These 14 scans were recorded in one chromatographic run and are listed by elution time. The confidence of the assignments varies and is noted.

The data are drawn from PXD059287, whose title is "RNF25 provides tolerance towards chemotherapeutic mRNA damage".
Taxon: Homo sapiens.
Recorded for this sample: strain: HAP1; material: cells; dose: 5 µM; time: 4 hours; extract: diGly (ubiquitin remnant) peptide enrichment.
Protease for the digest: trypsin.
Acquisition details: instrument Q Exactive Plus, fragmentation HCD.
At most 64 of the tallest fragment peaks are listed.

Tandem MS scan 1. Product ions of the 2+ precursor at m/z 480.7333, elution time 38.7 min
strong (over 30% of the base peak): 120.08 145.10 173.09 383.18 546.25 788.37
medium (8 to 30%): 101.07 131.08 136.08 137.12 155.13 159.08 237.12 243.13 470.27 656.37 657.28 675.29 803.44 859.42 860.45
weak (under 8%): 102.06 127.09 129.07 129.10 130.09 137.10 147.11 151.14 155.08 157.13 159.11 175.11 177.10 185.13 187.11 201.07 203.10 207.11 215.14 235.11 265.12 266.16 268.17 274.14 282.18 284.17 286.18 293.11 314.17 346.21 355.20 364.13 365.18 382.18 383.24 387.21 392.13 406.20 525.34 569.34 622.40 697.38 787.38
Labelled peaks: [(155.13, "y1 +K[+8.0142]"), (383.18, "y2 +C[+125.0477]"), (546.25, "y3 +Y"), (675.29, "y4 +E"), (788.37, "y5 +L"), (859.42, "y6 +A"), (173.09, "b2 +TA"), (286.18, "b3 +L"), (137.12, "y1-H2O"), (657.28, "y4-H2O"), (155.08, "b2-H2O"), (268.17, "b3-H2O"), (145.10, "a2"), (157.13, "internal-AL-CO"), (185.13, "internal-AL"), (215.14, "internal-LE-CO"), (243.13, "internal-LE"), (265.12, "internal-EY-CO"), (293.11, "internal-EY"), (314.17, "internal-ALE"), (364.13, "internal-YC[+125.0477]-CO"), (392.13, "internal-YC[+125.0477]"), (406.20, "internal-LEY"), (102.06, "imm(E)"), (136.08, "imm(Y)")]
Candidates: {"TALEYC[+125.0477]K[+8.0142]": "probable, 90%"}

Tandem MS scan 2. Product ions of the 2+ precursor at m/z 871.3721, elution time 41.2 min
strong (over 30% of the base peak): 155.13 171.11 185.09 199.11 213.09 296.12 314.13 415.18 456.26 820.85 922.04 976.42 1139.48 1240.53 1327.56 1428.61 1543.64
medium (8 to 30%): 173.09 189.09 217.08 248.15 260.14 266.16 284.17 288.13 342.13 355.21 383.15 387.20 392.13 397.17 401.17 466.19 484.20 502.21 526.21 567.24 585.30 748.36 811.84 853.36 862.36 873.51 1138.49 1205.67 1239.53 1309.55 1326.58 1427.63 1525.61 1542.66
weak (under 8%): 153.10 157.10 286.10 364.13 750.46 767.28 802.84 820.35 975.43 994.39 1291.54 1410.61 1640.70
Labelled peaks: [(155.13, "y1 +K[+8.0142]"), (284.17, "y2 +E"), (355.21, "y3 +A"), (456.26, "y4 +T"), (585.30, "y5 +E"), (748.36, "y6 +Y"), (976.42, "y7 +C[+125.0477]"), (1139.48, "y8 +Y"), (1240.53, "y9 +T"), (1327.56, "y10 +S"), (1428.61, "y11 +T"), (1543.64, "y12 +D"), (1640.70, "y13 +P"), (820.85, "y13 2+"), (199.11, "b2 +TP"), (314.13, "b3 +D"), (415.18, "b4 +T"), (502.21, "b5 +S"), (994.39, "b8 +TYC[+125.0477]"), (266.16, "y2-H2O"), (1309.55, "y10-H2O"), (1410.61, "y11-H2O"), (1525.61, "y12-H2O"), (811.84, "y13-H2O 2+"), (296.12, "b3-H2O"), (397.17, "b4-H2O"), (484.20, "b5-H2O"), (171.11, "a2"), (862.36, "parent-H2O 2+"), (173.09, "internal-TA"), (185.09, "internal-PD-CO"), (189.09, "internal-TS"), (213.09, "internal-PD"), (217.08, "internal-DT"), (364.13, "internal-YC[+125.0477]-CO"), (392.13, "internal-YC[+125.0477]"), (401.17, "internal-PDTS")]
Candidates: {"TPDTSTYC[+125.0477]YETAEK[+8.0142]": "probable, 90%"}

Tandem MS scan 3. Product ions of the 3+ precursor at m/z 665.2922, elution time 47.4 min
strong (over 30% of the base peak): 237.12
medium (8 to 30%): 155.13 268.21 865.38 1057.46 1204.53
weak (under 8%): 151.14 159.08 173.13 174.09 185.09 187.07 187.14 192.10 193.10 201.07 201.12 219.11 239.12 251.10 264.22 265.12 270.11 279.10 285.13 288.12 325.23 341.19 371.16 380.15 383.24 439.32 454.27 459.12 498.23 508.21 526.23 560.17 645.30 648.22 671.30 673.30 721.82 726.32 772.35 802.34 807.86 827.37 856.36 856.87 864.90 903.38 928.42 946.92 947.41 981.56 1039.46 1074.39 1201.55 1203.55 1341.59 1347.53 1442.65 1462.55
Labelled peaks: [(155.13, "y1 +K[+8.0142]"), (268.21, "y2 +I"), (726.32, "y5 +C[+125.0477]DD"), (827.37, "y6 +T"), (928.42, "y7 +T"), (1057.46, "y8 +E"), (1204.53, "y9 +F"), (1341.59, "y10 +H"), (671.30, "y10 2+"), (1442.65, "y11 +T"), (721.82, "y11 2+"), (772.35, "y12 2+ +T"), (807.86, "y13 2+ +A"), (865.38, "y14 2+ +D"), (265.12, "b2 +TY"), (380.15, "b3 +D"), (1039.46, "y8-H2O"), (856.87, "y14-NH3 2+"), (237.12, "a2"), (159.08, "internal-DA-CO"), (187.07, "internal-DA"), (239.12, "internal-TH"), (251.10, "internal-YD-CO"), (270.11, "internal-DAT-H2O"), (279.10, "internal-YD"), (285.13, "internal-HF"), (288.12, "internal-DAT"), (459.12, "internal-C[+125.0477]DD"), (560.17, "internal-TC[+125.0477]DD")]
Candidates: {"TYDATTHFETTC[+125.0477]DDIK[+8.0142]": "probable, 90%"}

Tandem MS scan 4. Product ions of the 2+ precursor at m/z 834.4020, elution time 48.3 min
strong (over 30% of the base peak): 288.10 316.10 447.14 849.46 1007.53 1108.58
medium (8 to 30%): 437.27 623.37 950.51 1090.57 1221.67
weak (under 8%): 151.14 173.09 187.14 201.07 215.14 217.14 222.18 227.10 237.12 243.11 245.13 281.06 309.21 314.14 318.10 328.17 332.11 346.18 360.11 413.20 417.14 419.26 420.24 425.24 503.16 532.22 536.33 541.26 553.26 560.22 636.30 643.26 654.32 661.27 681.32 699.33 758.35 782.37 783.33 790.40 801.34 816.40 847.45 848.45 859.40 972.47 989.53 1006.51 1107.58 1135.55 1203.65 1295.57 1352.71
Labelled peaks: [(151.14, "y1 +K[+4.0251]"), (222.18, "y2 +A"), (309.21, "y3 +S"), (437.27, "y4 +Q"), (536.33, "y5 +V"), (623.37, "y6 +S"), (849.46, "y8 +PE"), (425.24, "y8 2+"), (950.51, "y9 +T"), (1007.53, "y10 +G"), (1108.58, "y11 +T"), (1221.67, "y12 +L"), (1352.71, "y13 +M"), (316.10, "b2 +SC[+125.0477]"), (447.14, "b3 +M"), (560.22, "b4 +L"), (661.27, "b5 +T"), (419.26, "y4-H2O"), (420.24, "y4-NH3"), (989.53, "y10-H2O"), (1090.57, "y11-H2O"), (1203.65, "y12-H2O"), (782.37, "y14-NH3 2+"), (643.26, "b5-H2O"), (288.10, "a2"), (532.22, "a4"), (187.14, "internal-LT-CO"), (215.14, "internal-LT"), (217.14, "internal-ML-CO"), (227.10, "internal-PE"), (245.13, "internal-ML"), (314.14, "internal-PES"), (328.17, "internal-MLT-H2O"), (332.11, "internal-C[+125.0477]M-CO"), (346.18, "internal-MLT"), (360.11, "internal-C[+125.0477]M"), (413.20, "internal-PESV"), (541.26, "internal-PESVQ")]
Candidates: {"SC[+125.0477]MLTGTPESVQSAK[+4.0251]": "probable, 90%"}

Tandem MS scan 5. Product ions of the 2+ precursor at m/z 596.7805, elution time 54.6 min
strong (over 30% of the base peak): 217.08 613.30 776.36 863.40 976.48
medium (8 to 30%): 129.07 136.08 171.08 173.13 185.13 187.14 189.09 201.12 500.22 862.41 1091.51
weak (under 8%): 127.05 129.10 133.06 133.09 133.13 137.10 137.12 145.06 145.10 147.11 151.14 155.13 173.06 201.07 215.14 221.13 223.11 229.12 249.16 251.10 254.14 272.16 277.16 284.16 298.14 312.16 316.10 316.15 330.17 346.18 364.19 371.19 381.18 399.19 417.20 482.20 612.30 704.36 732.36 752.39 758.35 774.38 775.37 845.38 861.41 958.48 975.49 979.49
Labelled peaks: [(185.13, "y1 +R[+10.0083]"), (272.16, "y2 +S"), (500.22, "y3 +C[+125.0477]"), (613.30, "y4 +L"), (776.36, "y5 +Y"), (863.40, "y6 +S"), (976.48, "y7 +L"), (1091.51, "y8 +D"), (217.08, "b2 +TD"), (330.17, "b3 +L"), (417.20, "b4 +S"), (845.38, "y6-H2O"), (958.48, "y7-H2O"), (312.16, "b3-H2O"), (399.19, "b4-H2O"), (189.09, "a2"), (173.13, "internal-LS-CO"), (201.12, "internal-LS"), (223.11, "internal-SY-CO"), (229.12, "internal-DL"), (249.16, "internal-YL-CO"), (251.10, "internal-SY"), (277.16, "internal-YL"), (298.14, "internal-DLS-H2O"), (316.10, "internal-C[+125.0477]S"), (316.15, "internal-DLS"), (346.18, "internal-LSY-H2O"), (364.19, "internal-LSY"), (136.08, "imm(Y)")]
Candidates: {"TDLSYLC[+125.0477]SR[+10.0083]": "probable, 90%"}

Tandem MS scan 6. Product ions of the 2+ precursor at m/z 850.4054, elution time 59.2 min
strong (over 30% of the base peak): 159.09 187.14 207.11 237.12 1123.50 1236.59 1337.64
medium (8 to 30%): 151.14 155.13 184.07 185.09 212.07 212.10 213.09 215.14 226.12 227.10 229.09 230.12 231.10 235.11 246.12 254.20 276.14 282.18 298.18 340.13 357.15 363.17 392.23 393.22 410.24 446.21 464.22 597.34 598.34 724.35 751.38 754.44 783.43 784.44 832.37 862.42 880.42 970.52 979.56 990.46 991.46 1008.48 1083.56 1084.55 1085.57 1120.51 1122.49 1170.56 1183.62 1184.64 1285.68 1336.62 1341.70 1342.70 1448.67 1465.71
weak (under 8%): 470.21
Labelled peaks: [(151.14, "y1 +K[+4.0251]"), (282.18, "y2 +M"), (410.24, "y3 +Q"), (751.38, "y5 +C[+125.0477]I"), (880.42, "y6 +E"), (1008.48, "y7 +Q"), (1123.50, "y8 +D"), (1236.59, "y9 +L"), (1337.64, "y10 +T"), (1465.71, "y11 +Q"), (235.11, "b2 +SF"), (363.17, "b3 +Q"), (464.22, "b4 +T"), (392.23, "y3-H2O"), (393.22, "y3-NH3"), (862.42, "y6-H2O"), (991.46, "y7-NH3"), (1448.67, "y11-NH3"), (724.35, "y11-H2O 2+"), (446.21, "b4-H2O"), (207.11, "a2"), (187.14, "internal-TL-CO"), (212.10, "internal-QT-H2O"), (215.14, "internal-TL"), (230.12, "internal-QT"), (276.14, "internal-FQ"), (470.21, "internal-C[+125.0477]IQ")]
Candidates: {"SFQTLDQEC[+125.0477]IQMK[+4.0251]": "probable, 90%"}

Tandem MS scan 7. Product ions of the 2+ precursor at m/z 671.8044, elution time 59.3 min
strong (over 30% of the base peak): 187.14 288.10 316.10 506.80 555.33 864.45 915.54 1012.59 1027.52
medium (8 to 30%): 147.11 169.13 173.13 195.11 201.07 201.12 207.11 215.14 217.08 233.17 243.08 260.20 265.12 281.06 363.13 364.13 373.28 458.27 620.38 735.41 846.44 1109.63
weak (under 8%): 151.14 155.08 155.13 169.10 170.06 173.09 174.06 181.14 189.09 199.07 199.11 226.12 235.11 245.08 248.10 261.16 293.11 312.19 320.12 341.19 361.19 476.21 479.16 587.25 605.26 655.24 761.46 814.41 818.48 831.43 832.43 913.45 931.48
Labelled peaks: [(147.11, "y1 +K"), (260.20, "y2 +I"), (373.28, "y3 +L"), (620.38, "y5 +GW[+3.9949]"), (735.41, "y6 +D"), (864.45, "y7 +E"), (1027.52, "y8 +Y"), (316.10, "b2 +SC[+125.0477]"), (479.16, "b3 +Y"), (846.44, "y7-H2O"), (288.10, "a2"), (361.19, "internal-GW[+3.9949]L"), (363.13, "internal-DGW[+3.9949]"), (476.21, "internal-DGW[+3.9949]L")]
Candidates: {"SC[+125.0477]YEDGW[+3.9949]LIK": "possible, 40%"}

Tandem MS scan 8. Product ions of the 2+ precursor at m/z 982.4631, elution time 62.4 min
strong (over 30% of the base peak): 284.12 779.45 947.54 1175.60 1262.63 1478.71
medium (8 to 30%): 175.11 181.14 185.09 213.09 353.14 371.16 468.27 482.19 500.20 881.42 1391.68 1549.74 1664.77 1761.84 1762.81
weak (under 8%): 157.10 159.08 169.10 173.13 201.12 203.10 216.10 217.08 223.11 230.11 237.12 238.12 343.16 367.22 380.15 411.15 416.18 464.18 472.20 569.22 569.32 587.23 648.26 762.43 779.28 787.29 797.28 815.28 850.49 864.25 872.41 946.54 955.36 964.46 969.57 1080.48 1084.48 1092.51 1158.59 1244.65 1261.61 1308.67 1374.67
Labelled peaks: [(181.14, "y1 +R[+6.0201]"), (367.22, "y2 +W"), (468.27, "y3 +T"), (569.32, "y4 +T"), (779.45, "y6 +PL"), (850.49, "y7 +A"), (947.54, "y8 +P"), (1175.60, "y9 +C[+125.0477]"), (1262.63, "y10 +S"), (1391.68, "y11 +E"), (1478.71, "y12 +S"), (1549.74, "y13 +A"), (1664.77, "y14 +D"), (1761.84, "y15 +P"), (881.42, "y15 2+"), (203.10, "b2 +TT"), (762.43, "y6-NH3"), (872.41, "y15-H2O 2+"), (185.09, "b2-H2O"), (175.11, "a2"), (159.08, "internal-AS"), (169.10, "internal-PA"), (213.09, "internal-PD"), (217.08, "internal-SE"), (284.12, "internal-PDA"), (371.16, "internal-PDAS"), (500.20, "internal-PDASE"), (587.23, "internal-PDASES")]
Candidates: {"TTPDASESC[+125.0477]PAPLTTWR[+6.0201]": "probable, 90%"}

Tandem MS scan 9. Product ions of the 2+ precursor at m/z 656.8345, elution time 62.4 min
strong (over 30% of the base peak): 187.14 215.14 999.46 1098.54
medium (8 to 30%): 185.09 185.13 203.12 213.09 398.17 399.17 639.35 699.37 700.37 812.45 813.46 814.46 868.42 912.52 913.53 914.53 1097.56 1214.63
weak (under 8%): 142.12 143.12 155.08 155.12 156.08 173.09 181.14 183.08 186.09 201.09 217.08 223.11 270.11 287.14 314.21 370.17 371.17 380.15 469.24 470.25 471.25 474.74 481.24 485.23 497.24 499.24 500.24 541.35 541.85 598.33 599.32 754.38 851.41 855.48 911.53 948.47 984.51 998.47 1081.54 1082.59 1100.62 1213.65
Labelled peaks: [(185.13, "y1 +R[+10.0083]"), (639.35, "y4 +C[+125.0477]II"), (754.38, "y5 +D"), (868.42, "y6 +N"), (999.46, "y7 +M"), (500.24, "y7 2+"), (1098.54, "y8 +V"), (215.14, "b2 +TI"), (314.21, "b3 +V"), (187.14, "a2")]
Candidates: {"TIVMNDC[+125.0477]IIR[+10.0083]": "probable, 85%"}

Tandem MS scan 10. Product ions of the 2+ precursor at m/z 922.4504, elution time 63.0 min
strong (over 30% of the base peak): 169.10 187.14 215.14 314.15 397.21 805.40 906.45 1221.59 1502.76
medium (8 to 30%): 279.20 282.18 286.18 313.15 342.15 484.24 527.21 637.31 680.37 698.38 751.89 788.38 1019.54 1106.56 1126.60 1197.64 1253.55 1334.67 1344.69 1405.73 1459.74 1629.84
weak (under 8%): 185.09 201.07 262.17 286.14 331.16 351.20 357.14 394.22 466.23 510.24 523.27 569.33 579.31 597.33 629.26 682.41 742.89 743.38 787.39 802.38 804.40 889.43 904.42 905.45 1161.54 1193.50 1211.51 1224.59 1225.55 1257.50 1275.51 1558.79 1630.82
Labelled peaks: [(279.20, "y2 +QK[+4.0251]"), (394.22, "y3 +D"), (523.27, "y4 +E"), (637.31, "y5 +N"), (805.40, "y7 +PA"), (906.45, "y8 +T"), (1019.54, "y9 +L"), (1106.56, "y10 +S"), (1221.59, "y11 +D"), (1334.67, "y12 +L"), (1502.76, "y14 +PA"), (751.89, "y14 2+"), (342.15, "b2 +C[+125.0477]I"), (510.24, "b4 +PA"), (262.17, "y2-NH3"), (787.39, "y7-H2O"), (788.38, "y7-NH3"), (889.43, "y8-NH3"), (742.89, "y14-H2O 2+"), (743.38, "y14-NH3 2+"), (201.07, "a1"), (314.15, "a2"), (169.10, "internal-PA"), (187.14, "internal-LT-CO"), (215.14, "internal-LT"), (282.18, "internal-IPA"), (397.21, "internal-PALD"), (484.24, "internal-PALDS"), (527.21, "internal-PANED"), (597.33, "internal-PALDSL")]
Candidates: {"C[+125.0477]IPALDSLTPANEDQK[+4.0251]": "probable, 90%"}

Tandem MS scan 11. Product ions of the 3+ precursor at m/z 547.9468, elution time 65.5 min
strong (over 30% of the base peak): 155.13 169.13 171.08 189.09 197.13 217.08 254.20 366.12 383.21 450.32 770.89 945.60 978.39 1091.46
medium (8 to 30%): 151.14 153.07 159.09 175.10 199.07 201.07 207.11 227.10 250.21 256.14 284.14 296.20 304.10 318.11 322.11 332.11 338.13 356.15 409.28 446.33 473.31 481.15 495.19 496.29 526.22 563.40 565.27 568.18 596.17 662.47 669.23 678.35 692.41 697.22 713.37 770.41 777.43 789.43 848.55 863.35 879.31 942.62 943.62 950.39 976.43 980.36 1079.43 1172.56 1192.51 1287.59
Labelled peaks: [(155.13, "y1 +K[+8.0142]"), (254.20, "y2 +V"), (450.32, "y4 +PV"), (563.40, "y5 +L"), (662.47, "y6 +V"), (848.55, "y7 +W"), (945.60, "y8 +P"), (473.31, "y8 2+"), (713.37, "y11 2+ +DC[+125.0477]H"), (770.89, "y12 2+ +D"), (217.08, "b2 +TD"), (332.11, "b3 +D"), (697.22, "b5 +C[+125.0477]H"), (980.36, "b7 +PW"), (1079.43, "b8 +V"), (1192.51, "b9 +L"), (199.07, "b2-H2O"), (189.09, "a2"), (669.23, "a5"), (169.13, "internal-PV-CO"), (197.13, "internal-PV"), (256.14, "internal-PW-CO"), (284.14, "internal-PW"), (296.20, "internal-PVV"), (338.13, "internal-C[+125.0477]H-CO"), (366.12, "internal-C[+125.0477]H"), (383.21, "internal-PWV"), (409.28, "internal-VLPV"), (496.29, "internal-PWVL"), (596.17, "internal-DDC[+125.0477]H"), (692.41, "internal-PWVLPV"), (159.09, "imm(W)")]
Candidates: {"TDDC[+125.0477]HPWVLPVVK[+8.0142]": "probable, 90%"}

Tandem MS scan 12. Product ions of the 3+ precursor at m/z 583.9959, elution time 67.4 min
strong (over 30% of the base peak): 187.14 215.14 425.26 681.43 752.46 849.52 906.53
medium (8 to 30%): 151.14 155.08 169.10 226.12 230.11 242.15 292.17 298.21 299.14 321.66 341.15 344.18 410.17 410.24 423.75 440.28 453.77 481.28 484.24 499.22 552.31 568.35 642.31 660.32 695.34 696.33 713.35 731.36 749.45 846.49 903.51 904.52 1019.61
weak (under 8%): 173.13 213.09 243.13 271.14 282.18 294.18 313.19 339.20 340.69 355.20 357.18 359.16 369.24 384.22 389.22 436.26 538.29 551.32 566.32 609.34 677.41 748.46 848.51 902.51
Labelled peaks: [(151.14, "y1 +K(+4)"), (298.21, "y2 +F"), (369.24, "y3 +A"), (440.28, "y4 +A"), (681.43, "y6 +LQ"), (752.46, "y7 +A"), (849.52, "y8 +P"), (425.26, "y8 2+"), (906.53, "y9 +G"), (453.77, "y9 2+"), (1019.61, "y10 +L"), (215.14, "b2 +TL"), (344.18, "b3 +E"), (660.32, "b6 +TQS"), (731.36, "b7 +A"), (551.32, "y5-NH3"), (642.31, "b6-H2O"), (713.35, "b7-H2O"), (187.14, "a2"), (155.08, "internal-GP"), (169.10, "internal-PA"), (226.12, "internal-GPA"), (230.11, "internal-TQ"), (242.15, "internal-LQ"), (243.13, "internal-LE"), (271.14, "internal-QAA"), (282.18, "internal-PAL"), (313.19, "internal-ALQ"), (339.20, "internal-ALGP"), (341.15, "internal-ETQ-H2O"), (359.16, "internal-ETQ"), (384.22, "internal-ALQA"), (410.24, "internal-PALQ"), (481.28, "internal-PALQA"), (552.31, "internal-PALQAA")]
Candidates: {"TLETQSALGPALQAAFK(+4)": "confident, 99%"}

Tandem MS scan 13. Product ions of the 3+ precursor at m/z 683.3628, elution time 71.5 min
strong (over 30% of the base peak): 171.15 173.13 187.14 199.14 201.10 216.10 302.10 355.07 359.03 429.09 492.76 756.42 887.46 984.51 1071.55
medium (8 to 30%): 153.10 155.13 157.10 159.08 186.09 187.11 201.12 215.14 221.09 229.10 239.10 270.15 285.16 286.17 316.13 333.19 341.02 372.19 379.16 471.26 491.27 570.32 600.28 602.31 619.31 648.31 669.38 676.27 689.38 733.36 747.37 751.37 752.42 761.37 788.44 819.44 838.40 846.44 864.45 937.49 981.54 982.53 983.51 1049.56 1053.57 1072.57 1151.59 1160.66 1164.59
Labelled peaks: [(155.13, "y1 +K(+8)"), (286.17, "y2 +M"), (570.32, "y5 +NAV"), (669.38, "y6 +V"), (756.42, "y7 +S"), (887.46, "y8 +M"), (984.51, "y9 +P"), (492.76, "y9 2+"), (1071.55, "y10 +S"), (199.14, "b2 +VV"), (751.37, "b7"), (864.45, "b8 +L"), (733.36, "b7-H2O"), (846.44, "b8-H2O"), (171.15, "a2"), (285.16, "internal-VNA"), (316.13, "internal-SPM"), (372.19, "internal-SVNA"), (379.16, "internal-SQY"), (600.28, "internal-PMSVNA")]
Candidates: {"VVSQYSSLLSPMSVNAVMK(+8)": "confident, 99%"}

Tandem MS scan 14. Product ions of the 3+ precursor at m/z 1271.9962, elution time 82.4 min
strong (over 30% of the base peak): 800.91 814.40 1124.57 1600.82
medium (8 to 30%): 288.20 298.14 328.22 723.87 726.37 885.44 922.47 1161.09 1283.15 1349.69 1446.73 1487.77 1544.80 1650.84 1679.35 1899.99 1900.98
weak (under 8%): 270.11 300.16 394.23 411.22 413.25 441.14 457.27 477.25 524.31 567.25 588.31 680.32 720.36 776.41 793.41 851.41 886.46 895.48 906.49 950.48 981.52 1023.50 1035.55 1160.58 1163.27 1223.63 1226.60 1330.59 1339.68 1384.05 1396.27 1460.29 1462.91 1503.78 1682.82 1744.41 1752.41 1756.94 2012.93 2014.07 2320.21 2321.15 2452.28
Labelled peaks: [(288.20, "y2 +LR"), (588.31, "y5 +GQD"), (814.40, "y7 +PE"), (885.44, "y8 +A"), (1124.57, "y11 +PAA"), (1349.69, "y13 +PQ"), (1446.73, "y14 +P"), (723.87, "y14 2+"), (1503.78, "y15 +G"), (1600.82, "y16 +P"), (800.91, "y16 2+"), (1899.99, "y18 +GK(gg)"), (950.48, "y18 2+"), (2320.21, "y22"), (1160.58, "y22 2+"), (328.22, "b3 +TLL"), (457.27, "b4 +E"), (726.37, "b7 +GPD"), (1023.50, "b10 +PAE"), (1223.63, "b23-H2O 2+"), (270.11, "internal-GPD"), (298.14, "internal-PAE"), (300.16, "internal-LEG"), (411.22, "internal-PAEL"), (477.25, "internal-PGPPQ"), (524.31, "internal-PAELL"), (1161.09, "y22 2+ M+1")]
Candidates: {"TLLEGPDPAELLLMGSYLGK(gg)PGPPQPAAAPEGQDLR picked at isotope +1": "probable, 90%"}